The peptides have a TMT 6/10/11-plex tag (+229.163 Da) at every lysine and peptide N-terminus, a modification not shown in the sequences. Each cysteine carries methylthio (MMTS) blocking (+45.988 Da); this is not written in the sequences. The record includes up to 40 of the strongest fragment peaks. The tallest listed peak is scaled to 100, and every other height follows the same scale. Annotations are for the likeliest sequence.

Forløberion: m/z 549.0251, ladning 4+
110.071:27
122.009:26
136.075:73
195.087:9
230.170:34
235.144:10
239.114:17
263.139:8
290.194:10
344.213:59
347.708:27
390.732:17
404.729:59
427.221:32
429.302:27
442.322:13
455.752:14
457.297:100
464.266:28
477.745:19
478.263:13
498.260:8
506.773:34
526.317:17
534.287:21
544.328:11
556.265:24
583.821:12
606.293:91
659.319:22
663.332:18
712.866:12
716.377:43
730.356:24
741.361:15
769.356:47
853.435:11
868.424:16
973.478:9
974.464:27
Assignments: 974.46 (y7) | 556.27 (y8(2+) +H) | 663.33 (y10(2+) +IT) | 712.87 (y11(2+) +V) | 344.21 (b1 +N) | 457.30 (b2 +I) | 606.29 (b3 +C) | 769.36 (b4 +Y) | 868.42 (b5 +V) | 429.30 (a2) | 741.36 (a4) | 195.09 (int(HG)) | 235.14 (int(YV-28)) | 239.11 (int(TH)) | 263.14 (int(YV)) | 544.33 (int(DAK)) | 110.07 (imm(H)) | 136.08 (imm(Y)) | 230.17 (cleaved tag)
Candidates, best first:
1. NICYVITHGDAKDQ(-nh3)E [65%]

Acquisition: Taxon: Mus musculus. The sample: strain: C57BL/6J; material: quadriceps muscle; extract: TiO2 phosphopeptide enrichment (acetyl-lysine flow-through); sex: female; mixed groups: young, aged, aged + Corylin, pooled reference. Enzyme used for proteolysis: trypsin. Mass spectrometer used: Orbitrap Fusion Lumos.